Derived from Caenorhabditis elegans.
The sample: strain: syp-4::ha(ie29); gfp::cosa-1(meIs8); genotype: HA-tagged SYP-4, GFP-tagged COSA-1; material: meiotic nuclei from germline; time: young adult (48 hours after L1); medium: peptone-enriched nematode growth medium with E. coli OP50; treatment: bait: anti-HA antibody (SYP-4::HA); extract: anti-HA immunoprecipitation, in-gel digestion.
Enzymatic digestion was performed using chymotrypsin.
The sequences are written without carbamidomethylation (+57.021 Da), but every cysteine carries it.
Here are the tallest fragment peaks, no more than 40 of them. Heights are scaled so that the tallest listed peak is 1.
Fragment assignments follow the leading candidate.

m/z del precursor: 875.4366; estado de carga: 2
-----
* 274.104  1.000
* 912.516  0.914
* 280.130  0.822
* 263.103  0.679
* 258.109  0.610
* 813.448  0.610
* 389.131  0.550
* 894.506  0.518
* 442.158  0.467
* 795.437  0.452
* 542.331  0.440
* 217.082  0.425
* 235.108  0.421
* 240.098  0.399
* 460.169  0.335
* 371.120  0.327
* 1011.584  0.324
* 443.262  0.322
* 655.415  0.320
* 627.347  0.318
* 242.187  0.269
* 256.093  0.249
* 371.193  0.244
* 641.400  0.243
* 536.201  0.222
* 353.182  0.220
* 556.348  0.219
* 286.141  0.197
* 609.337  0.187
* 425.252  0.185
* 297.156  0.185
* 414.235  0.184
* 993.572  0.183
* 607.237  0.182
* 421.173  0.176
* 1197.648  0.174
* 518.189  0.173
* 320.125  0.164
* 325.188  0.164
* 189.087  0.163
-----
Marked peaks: 280.13 is y2 | 258.11 is b2 | 371.19 is b3 | 627.35 is b6 | 813.45 is b8 | 912.52 is b9 | 1011.58 is b10 | 1197.65 is b12 | 263.10 is y2-NH3 | 536.20 is y5-NH3 | 240.10 is b2-H2O | 353.18 is b3-H2O | 609.34 is b6-H2O | 795.44 is b8-H2O | 894.51 is b9-H2O | 993.57 is b10-H2O | 189.09 is DT-CO internal | 217.08 is DT internal | 242.19 is LK internal | 256.09 is DTG-H2O internal | 274.10 is DTG internal | 286.14 is VAD internal | 320.13 is GDF internal | 389.13 is DTGD internal | 421.17 is TGDF internal
Plausible peptides:
1. EQLKGASVVVADTGDFN (very strong)
Formula: C75H120N20O28 | Calculated mass: 1748.8581 Da | Precursor error: +0.3 ppm | Bond coverage: 8 of 16 | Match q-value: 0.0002 | Organism: Caenorhabditis elegans | Neutral mass: 1748.859 Da | Specificity: one end was not made by the enzyme